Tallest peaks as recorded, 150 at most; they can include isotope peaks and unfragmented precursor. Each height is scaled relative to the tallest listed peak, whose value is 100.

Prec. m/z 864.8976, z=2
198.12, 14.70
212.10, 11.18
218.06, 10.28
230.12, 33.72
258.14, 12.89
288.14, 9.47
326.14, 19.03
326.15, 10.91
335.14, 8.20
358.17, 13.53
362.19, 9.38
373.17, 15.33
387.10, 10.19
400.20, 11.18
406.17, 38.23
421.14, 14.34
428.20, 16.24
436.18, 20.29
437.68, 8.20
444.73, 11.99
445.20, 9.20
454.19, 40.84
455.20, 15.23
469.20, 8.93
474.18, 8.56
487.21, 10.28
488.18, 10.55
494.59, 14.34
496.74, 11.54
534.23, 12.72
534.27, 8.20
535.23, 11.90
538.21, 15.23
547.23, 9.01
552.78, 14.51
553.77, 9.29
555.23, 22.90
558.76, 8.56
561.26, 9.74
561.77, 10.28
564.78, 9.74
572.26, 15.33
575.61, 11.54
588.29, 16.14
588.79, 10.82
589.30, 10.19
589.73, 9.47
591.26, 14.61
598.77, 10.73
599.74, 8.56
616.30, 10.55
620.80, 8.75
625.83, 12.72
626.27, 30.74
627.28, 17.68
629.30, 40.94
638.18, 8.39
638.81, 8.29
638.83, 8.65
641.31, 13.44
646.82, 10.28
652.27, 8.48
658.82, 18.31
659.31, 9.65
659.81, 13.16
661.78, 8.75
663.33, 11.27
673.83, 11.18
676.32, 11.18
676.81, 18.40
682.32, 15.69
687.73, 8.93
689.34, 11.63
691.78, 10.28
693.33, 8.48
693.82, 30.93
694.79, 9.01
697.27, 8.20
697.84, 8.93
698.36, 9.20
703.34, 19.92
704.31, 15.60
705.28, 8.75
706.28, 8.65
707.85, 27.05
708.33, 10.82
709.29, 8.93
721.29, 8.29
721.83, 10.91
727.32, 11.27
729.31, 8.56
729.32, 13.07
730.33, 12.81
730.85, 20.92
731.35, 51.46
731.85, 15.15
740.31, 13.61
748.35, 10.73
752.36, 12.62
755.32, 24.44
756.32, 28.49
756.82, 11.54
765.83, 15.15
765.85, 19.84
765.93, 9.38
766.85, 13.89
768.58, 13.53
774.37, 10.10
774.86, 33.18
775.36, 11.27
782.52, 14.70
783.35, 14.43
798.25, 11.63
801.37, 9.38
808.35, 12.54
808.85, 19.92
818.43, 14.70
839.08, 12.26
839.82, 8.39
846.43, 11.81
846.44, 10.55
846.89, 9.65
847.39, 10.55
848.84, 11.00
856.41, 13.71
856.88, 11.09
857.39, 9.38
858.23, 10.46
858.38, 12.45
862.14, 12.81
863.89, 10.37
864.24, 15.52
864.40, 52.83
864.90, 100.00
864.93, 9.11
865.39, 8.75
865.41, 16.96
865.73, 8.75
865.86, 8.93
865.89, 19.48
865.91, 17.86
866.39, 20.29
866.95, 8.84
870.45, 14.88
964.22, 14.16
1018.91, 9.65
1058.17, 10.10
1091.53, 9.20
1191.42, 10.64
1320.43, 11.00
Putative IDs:
* GNYAQGRVQEATQGSY, 99%
PTMs: none; Matched intensity: 27%; Cleavages seen: 12 of 15; Neutral mass: 1727.781 Da; Cleavage: one end was not made by the enzyme; Order not fixed by the main ion series: G1-Y3, R7-V8
Interpreted peaks: y3 (326.14), b3 (335.14), internal ATQG (358.17), b4 (406.17), y4-H2O (436.18), y4 (454.19), y4 isotope (455.20), b5 (534.23), y5-NH3 (538.21), y5 (555.23), y10-NH3^2 (561.26), b6 (591.26), y6 (626.27), y6 isotope (627.28), b12-H2O^2 (629.30), b13-H2O^2 (693.33), b13-NH3^2 (693.82), y13^2 (697.84), b14-H2O^2 (721.83), b14^2 (730.85), y7 (755.32), b15-NH3^2 (765.85), b15^2 (774.37), a8 (818.43), b8 (846.43), prec^2 (864.90), prec^2 isotope (865.39)

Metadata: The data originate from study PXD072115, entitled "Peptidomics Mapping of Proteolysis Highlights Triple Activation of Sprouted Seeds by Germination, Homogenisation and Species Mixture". The study examines how germination, homogenisation of sprouts and co-incubation of homogenates from different species enhance proteolysis of seed proteins. Peptides released from chickpea, lentil, mung bean and broccoli were profiled in soaked seeds, sprouted seeds, and homogenised sprouts incubated alone or mixed with other species. The measurements were made on timsTOF Pro.